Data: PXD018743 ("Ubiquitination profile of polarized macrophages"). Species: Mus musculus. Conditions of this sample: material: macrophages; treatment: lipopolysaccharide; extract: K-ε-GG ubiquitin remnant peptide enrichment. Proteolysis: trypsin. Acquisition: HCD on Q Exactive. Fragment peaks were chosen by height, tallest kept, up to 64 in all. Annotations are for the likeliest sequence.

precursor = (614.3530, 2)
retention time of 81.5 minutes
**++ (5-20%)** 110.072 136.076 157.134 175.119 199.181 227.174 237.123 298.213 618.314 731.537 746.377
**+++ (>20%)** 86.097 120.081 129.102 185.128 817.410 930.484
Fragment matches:
* 175.12 = y1
* 618.31 = y4
* 746.38 = y5
* 817.41 = y6
* 930.48 = y7
* 185.13 = b2
* 298.21 = b3
* 157.13 = a2
* 199.18 = int(LL-CO)
* 227.17 = int(LL)
* 86.10 = imm. L/I
Putative IDs:
* ALLLAQWAWR (confidence 0.99)
Mods: none; Theoretical neutral mass: 1226.6924 Da; Precursor error: -0.8 ppm; Bond coverage: 6 of 9; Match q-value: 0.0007; Neutral mass: 1226.691 Da